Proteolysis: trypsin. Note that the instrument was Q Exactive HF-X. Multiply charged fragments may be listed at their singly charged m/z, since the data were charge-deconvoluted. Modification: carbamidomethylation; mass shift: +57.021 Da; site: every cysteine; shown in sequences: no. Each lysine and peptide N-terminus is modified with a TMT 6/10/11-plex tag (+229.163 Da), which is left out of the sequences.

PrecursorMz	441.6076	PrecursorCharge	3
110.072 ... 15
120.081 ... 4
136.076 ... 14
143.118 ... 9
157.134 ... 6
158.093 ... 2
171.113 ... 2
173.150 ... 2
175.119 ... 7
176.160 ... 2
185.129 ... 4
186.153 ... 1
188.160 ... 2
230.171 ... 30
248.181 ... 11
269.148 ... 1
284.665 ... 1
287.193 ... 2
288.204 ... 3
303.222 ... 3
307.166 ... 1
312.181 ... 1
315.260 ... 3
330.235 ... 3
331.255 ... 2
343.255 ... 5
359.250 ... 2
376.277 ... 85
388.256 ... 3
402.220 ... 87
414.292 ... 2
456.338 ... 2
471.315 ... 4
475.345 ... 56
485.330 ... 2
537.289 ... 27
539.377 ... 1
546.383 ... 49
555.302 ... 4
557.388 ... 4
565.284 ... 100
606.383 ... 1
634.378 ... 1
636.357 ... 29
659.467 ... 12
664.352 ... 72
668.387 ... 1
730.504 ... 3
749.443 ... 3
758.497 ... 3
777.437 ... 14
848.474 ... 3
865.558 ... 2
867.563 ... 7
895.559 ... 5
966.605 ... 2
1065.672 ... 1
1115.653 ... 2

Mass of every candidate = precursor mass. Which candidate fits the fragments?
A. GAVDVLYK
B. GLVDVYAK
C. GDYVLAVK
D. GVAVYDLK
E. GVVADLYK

C, sequence GDYVLAVK. Matched fragment ions of the b and y series: 2 for A, 2 for B, 11 for C, 2 for D and 3 for E.

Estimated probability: 0.99
Assignments:
y1: 376.277
y2: 475.345
y3: 546.383
y4: 659.467
y4²⁺: 330.235
b1: 287.193
b2: 402.220
b3: 565.284
b4: 664.352
b5: 777.437
b6: 848.474
y1-NH3: 359.250
a3: 537.289
a4: 636.357
a5: 749.443
internal AV-CO: 143.118
internal LA-CO: 157.134
internal AV: 171.113
internal LA: 185.129
imm(Y): 136.076
tag ion: 230.171